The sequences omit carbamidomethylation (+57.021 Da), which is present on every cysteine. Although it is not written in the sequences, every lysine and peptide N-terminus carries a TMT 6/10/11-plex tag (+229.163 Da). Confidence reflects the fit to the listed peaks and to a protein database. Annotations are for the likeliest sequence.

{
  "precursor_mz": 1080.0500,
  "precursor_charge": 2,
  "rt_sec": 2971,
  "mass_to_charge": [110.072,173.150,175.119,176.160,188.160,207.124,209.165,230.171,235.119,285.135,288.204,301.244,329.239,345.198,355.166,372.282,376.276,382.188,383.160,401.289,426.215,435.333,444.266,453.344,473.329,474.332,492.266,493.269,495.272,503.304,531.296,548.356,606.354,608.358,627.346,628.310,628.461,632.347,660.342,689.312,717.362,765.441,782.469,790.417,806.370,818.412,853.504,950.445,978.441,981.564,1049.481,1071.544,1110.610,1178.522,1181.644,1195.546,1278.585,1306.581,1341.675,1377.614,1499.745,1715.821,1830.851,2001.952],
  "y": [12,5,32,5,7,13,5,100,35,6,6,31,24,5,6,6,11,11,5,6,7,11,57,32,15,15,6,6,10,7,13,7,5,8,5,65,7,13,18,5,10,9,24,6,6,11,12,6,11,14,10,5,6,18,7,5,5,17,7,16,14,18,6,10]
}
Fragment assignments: y1+ = 175.12 | y2+ = 288.20 | y3+ = 401.29 | y4+ = 548.36 | y6+ = 782.47 | y7+ = 853.50 | y8+ = 981.56 | y9+ = 1110.61 | y10+ = 1181.64 | y11+ = 1341.68 | y13+ = 1499.75 | y15+ = 1715.82 | y16+ = 1830.85 | b1+ = 329.24 | b2+ = 444.27 | b3+ = 531.30 | b4+ = 660.34 | b5+ = 717.36 | b6+ = 818.41 | b7+ = 978.44 | b8+ = 1049.48 | b9+ = 1178.52 | b10+ = 1306.58 | b11+ = 1377.61 | b13++ = 806.37 | y6-NH3+ = 765.44 | a1+ = 301.24 | a3+ = 503.30 | a4+ = 632.35 | a6+ = 790.42 | a7+ = 950.45 | a10+ = 1278.59 | int(PH-CO) = 207.12 | int(PH) = 235.12 | int(HF) = 285.14 | int(PHF) = 382.19 | int(PHFL) = 495.27 | int(PHFLL) = 608.36 | immonium H = 110.07 | whole tag = 230.17
Suggested sequence: VDSEGTCAEQAPHFLLR
Estimated confidence: 99%
PTMs: only the fixed ones | Calculated mass: 2158.0680 Da | Precursor error: +8.1 ppm | Share of listed intensity explained: 72% | Bonds covered: 15 of 16 | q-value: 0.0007 | Source protein: Obscurin (Obscn, A2AAJ9) | Residues: 98-114 | Protein's organism: Mus musculus | Observed mass: 2158.085 Da

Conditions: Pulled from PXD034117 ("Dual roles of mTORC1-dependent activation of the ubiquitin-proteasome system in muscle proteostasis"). In terms of species, the sample is from Mus musculus. Sample details: material: skeletal muscle. The protease used was trypsin. Note that the instrument was Q Exactive HF.